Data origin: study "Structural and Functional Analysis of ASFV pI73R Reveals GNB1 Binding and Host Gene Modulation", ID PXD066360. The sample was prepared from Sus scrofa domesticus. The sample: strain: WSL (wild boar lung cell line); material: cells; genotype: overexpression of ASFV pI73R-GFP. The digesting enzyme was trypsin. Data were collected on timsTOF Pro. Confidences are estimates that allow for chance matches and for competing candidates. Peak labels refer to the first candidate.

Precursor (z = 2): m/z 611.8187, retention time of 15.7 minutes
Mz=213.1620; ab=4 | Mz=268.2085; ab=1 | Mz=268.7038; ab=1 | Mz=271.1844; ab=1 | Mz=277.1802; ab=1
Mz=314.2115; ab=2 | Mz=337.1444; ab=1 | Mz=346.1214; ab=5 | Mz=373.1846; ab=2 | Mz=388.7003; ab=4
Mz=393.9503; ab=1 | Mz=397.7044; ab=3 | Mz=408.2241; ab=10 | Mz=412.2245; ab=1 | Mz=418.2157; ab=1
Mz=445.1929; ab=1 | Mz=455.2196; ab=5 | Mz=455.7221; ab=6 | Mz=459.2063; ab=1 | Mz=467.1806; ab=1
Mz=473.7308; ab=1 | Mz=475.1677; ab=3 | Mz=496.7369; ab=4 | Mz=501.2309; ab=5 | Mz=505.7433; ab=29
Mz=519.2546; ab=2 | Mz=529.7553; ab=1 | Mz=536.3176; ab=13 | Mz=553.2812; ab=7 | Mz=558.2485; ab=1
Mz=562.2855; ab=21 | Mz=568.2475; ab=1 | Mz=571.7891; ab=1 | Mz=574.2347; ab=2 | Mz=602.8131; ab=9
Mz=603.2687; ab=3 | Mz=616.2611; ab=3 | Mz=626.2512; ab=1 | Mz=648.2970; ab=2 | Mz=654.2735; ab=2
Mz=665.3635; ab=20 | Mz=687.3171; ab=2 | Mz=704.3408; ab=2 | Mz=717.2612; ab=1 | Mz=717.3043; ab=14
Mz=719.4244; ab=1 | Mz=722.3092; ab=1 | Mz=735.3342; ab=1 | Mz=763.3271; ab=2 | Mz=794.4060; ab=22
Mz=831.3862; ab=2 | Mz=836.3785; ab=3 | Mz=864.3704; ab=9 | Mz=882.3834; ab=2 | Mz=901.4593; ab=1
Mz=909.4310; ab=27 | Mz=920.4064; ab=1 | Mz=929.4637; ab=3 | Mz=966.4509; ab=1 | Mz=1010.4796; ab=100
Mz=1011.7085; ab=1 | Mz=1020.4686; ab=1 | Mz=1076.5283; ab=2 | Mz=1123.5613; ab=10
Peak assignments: 213.1620 [b2+], 314.2115 [b3+], 388.7003 [y6-H2O++], 397.7044 [y6++], 408.2241 [y3+], 455.2196 [y7++], 459.2063 [int(ITDE)], 475.1677 [int(TDEE)], 496.7369 [y8-H2O++], 501.2309 [int(EEKN)], 505.7433 [y8++], 519.2546 [int(EKNF)], 529.7553 [b9-H2O++], 536.3176 [y4+], 553.2812 [y9-H2O++], 562.2855 [y9++], 602.8131 [precursor-H2O++], 665.3635 [y5+], 687.3171 [b6+], 794.4060 [y6+], 901.4593 [a8+], 909.4310 [y7+], 929.4637 [b8+], 1010.4796 [y8+], 1076.5283 [b9+], 1123.5613 [y9+]
Sequence: VITDEEKNFK, 0.99
Formula: C54H87N13O19
Precursor error: -1.0 ppm
Matched intensity: 78%
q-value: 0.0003
Neutral mass: 1221.623 Da
Stretches of unproven order: none